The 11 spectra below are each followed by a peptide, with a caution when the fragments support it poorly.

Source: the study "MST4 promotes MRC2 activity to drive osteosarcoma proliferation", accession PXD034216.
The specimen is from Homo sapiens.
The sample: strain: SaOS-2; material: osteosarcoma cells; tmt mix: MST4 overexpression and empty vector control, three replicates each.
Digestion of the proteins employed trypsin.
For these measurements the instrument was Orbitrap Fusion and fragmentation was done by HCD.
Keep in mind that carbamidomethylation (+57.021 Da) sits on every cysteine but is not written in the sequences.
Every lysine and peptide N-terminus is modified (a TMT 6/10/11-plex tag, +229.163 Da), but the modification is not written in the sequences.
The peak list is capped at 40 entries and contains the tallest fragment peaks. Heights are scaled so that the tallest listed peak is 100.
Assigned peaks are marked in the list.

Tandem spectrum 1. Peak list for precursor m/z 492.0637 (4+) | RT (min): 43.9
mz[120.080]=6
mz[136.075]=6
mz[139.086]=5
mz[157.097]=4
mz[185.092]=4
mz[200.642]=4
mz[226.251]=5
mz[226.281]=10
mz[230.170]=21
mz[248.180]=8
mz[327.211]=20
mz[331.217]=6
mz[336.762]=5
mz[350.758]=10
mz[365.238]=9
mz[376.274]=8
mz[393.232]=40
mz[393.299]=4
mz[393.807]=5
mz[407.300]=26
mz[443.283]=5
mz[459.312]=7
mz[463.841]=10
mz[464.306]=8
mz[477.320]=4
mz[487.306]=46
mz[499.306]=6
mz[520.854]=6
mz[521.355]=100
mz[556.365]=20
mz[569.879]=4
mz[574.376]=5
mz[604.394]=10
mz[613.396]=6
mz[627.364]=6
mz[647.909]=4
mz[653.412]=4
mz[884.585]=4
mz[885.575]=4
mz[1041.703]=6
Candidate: no reliable match
Measured neutral mass: 1964.226 Da

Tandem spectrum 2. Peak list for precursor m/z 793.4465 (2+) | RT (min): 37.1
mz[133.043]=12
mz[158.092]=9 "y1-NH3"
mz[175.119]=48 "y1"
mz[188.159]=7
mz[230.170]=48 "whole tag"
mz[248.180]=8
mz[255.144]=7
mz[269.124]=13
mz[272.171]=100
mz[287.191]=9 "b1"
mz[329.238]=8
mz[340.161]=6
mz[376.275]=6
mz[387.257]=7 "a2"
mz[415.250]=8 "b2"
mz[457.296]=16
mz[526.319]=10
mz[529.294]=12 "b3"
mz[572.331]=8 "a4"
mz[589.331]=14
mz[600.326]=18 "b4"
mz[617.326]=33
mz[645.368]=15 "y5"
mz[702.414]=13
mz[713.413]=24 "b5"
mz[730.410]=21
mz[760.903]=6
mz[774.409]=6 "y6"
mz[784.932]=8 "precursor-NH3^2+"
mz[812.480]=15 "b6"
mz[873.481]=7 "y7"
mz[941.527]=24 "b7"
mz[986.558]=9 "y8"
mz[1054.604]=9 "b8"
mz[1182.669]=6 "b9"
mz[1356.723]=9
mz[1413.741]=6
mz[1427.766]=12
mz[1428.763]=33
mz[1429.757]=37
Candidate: GQNALVELQTQR
Confidence: confident
Theoretical neutral mass: 1584.8787 Da; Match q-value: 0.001; Measured neutral mass: 1584.878 Da; Order taken from the database: T10-Q11

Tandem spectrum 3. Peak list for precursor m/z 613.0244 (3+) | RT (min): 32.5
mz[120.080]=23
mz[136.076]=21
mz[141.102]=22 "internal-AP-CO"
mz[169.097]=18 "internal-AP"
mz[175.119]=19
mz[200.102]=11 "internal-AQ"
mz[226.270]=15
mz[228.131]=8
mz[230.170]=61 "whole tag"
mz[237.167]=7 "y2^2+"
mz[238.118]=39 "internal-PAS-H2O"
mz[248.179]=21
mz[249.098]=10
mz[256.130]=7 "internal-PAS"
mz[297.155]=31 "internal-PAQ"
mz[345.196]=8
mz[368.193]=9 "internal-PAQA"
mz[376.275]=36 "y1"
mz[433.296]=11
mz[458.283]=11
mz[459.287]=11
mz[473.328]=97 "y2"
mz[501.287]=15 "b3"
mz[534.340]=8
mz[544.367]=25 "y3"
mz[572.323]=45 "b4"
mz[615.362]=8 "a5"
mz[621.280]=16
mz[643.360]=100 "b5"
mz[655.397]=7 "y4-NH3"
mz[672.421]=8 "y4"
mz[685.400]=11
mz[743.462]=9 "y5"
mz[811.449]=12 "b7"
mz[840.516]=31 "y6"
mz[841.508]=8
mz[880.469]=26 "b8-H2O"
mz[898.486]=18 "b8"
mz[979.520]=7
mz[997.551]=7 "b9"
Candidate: AQ(deam)AAAPASVPAQAPK
Confidence: fairly confident
Theoretical neutral mass: 1836.0511 Da; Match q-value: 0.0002; Measured neutral mass: 1836.051 Da; Order taken from the database: A1-A3, P6-A7

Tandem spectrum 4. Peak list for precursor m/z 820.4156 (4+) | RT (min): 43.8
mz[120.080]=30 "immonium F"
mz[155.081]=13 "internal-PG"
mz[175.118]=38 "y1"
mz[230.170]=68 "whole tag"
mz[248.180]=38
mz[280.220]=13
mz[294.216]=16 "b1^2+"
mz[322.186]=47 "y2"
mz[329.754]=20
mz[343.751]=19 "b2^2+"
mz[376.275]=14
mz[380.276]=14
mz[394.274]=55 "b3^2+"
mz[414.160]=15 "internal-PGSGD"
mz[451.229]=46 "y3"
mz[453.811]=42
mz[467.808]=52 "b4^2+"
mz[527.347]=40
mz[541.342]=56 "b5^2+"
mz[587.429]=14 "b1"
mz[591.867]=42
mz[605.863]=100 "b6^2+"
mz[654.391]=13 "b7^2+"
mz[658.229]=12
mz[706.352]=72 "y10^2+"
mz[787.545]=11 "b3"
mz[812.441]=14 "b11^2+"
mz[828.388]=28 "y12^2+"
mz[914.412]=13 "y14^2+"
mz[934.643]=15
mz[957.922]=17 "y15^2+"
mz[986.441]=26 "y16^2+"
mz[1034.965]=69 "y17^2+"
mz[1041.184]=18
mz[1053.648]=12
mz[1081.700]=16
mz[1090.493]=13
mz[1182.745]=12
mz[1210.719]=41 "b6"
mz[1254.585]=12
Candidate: KVTFFEPGSGDEN(deam)GTSNKEDEFR
Confidence: fairly confident
Theoretical neutral mass: 3277.6348 Da; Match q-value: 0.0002; Measured neutral mass: 3277.633 Da; Order taken from the database: G10-D11, E12-N13, G14-D20

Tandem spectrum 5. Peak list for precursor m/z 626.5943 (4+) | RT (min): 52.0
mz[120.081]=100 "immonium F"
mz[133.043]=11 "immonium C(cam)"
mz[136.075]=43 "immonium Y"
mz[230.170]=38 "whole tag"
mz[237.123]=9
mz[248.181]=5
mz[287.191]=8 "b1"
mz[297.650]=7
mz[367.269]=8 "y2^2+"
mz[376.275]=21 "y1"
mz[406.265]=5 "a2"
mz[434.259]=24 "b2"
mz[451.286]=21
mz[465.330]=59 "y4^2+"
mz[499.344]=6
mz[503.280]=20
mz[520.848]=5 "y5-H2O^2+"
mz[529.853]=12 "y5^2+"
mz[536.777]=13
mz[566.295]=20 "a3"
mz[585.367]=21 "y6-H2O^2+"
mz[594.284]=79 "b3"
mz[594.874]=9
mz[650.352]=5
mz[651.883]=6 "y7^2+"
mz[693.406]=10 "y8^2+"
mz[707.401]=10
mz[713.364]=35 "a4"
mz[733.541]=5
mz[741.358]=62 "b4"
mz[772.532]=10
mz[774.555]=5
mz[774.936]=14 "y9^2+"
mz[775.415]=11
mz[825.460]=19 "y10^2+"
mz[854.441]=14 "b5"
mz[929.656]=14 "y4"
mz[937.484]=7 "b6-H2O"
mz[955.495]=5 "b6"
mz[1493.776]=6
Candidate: GFCFITYT(-h2o)DEEPVKK
Confidence: doubtful
Alternatives: GFCFITYTDE(-h2o)EPVKK, doubtful; GFCFITYTDEE(-h2o)PVKK, doubtful
Measured neutral mass: 2502.348 Da

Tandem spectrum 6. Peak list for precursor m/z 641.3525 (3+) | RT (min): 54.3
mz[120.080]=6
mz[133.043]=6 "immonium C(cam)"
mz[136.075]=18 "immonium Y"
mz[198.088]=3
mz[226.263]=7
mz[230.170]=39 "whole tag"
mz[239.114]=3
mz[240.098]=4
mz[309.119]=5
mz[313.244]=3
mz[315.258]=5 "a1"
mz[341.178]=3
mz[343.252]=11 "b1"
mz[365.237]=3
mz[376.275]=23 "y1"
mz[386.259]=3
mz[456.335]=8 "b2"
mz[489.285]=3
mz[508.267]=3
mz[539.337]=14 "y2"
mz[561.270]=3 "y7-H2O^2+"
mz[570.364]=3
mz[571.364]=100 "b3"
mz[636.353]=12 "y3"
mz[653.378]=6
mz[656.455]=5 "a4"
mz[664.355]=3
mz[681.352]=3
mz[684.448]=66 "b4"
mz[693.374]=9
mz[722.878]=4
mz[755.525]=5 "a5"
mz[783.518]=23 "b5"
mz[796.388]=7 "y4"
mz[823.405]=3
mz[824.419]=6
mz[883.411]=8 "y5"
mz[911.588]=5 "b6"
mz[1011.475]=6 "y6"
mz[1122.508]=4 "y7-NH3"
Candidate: LLDLVQQSCN(-nh3)YK
Confidence: tentative
Alternatives: LLDLVQQ(-nh3)SCNYK, doubtful
Measured neutral mass: 1921.036 Da

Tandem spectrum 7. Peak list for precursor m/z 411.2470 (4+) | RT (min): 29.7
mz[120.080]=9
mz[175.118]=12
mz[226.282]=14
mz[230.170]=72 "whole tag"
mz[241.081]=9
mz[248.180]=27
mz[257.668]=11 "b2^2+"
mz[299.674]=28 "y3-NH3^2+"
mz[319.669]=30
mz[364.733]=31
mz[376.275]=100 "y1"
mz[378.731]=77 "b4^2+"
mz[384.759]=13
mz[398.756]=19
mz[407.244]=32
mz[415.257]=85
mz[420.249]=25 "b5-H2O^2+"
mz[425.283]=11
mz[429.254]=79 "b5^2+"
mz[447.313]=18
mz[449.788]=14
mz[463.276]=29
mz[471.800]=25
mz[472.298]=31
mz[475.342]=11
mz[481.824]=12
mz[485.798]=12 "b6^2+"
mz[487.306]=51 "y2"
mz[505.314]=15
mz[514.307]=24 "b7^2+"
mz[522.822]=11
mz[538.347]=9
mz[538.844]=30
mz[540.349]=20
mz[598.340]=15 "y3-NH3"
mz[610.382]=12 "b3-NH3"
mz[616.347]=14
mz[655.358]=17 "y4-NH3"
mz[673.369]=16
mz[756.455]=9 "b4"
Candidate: RQLETLGQE(-h2o)K
Confidence: leaning
Alternatives: RQLET(-h2o)LGQEK, doubtful
Measured neutral mass: 1640.959 Da

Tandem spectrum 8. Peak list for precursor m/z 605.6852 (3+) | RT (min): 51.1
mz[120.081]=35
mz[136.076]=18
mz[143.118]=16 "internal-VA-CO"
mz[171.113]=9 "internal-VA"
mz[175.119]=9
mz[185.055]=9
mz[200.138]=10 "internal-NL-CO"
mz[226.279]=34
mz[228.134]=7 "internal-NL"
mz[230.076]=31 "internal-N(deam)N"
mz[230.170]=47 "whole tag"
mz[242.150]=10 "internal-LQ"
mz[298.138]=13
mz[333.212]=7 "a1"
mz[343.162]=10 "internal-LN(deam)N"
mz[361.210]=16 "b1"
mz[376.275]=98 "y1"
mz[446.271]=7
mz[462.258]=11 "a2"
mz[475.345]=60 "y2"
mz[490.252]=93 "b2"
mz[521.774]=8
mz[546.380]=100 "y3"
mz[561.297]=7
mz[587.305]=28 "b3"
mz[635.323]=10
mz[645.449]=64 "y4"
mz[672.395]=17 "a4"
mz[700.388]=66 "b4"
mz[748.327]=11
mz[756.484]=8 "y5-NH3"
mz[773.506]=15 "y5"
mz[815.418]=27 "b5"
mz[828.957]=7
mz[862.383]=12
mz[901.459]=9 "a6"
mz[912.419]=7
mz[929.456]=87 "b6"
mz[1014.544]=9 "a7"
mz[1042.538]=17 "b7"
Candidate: MEPLN(deam)NLQVAVK
Confidence: fairly confident
Theoretical neutral mass: 1814.0378 Da; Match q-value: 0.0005; Measured neutral mass: 1814.034 Da; Order taken from the database: none

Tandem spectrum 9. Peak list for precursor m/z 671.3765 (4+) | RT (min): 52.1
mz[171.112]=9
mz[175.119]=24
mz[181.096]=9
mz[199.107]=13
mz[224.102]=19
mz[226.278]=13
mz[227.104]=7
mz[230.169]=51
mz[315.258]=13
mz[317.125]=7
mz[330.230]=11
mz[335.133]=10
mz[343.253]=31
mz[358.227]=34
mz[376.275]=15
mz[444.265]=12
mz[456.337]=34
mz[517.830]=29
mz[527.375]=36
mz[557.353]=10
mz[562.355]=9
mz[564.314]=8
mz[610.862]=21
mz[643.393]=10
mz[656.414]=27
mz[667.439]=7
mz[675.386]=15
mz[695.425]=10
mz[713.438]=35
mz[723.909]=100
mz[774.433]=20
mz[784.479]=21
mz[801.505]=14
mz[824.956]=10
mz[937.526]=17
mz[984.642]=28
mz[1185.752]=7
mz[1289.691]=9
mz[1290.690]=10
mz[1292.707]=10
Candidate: none found
Measured neutral mass: 2681.477 Da

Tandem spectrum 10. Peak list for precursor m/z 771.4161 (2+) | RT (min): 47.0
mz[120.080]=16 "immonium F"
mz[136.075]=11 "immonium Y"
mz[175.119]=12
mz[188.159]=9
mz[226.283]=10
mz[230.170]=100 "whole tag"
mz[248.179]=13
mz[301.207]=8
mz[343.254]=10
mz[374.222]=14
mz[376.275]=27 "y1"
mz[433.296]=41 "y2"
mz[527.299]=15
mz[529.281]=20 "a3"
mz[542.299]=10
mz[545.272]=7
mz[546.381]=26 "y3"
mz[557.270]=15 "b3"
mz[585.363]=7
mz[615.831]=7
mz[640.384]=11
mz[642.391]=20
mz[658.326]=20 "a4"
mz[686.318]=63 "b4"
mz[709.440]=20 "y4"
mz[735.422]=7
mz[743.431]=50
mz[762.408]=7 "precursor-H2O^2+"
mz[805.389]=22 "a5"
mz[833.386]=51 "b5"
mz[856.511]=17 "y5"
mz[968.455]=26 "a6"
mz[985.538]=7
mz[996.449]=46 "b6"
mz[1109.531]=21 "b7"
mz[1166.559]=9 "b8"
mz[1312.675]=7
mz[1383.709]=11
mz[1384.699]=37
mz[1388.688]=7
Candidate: DET(-h2o)EFYLGK
Confidence: tentative
Alternatives: D(-h2o)ETEFYLGK, doubtful; DE(-h2o)TEFYLGK, doubtful
Measured neutral mass: 1540.818 Da

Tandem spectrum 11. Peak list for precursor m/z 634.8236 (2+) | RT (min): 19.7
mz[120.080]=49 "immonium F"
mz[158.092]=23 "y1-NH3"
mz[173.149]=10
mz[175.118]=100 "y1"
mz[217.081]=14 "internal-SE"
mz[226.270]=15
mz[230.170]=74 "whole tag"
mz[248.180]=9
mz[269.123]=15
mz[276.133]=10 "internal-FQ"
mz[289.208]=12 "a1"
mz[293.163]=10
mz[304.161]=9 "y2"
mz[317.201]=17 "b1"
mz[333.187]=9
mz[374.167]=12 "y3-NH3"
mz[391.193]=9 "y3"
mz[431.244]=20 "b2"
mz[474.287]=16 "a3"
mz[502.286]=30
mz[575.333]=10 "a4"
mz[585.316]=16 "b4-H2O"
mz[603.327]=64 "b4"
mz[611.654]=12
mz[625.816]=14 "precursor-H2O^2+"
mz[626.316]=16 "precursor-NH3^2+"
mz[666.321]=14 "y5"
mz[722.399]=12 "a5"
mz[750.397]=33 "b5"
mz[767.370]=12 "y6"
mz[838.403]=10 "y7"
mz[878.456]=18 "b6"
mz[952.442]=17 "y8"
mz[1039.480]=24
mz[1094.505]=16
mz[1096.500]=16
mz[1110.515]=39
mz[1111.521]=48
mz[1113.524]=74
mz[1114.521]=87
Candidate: SNATFQSER
Confidence: confident
Theoretical neutral mass: 1267.6360 Da; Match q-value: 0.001; Measured neutral mass: 1267.633 Da; Order taken from the database: none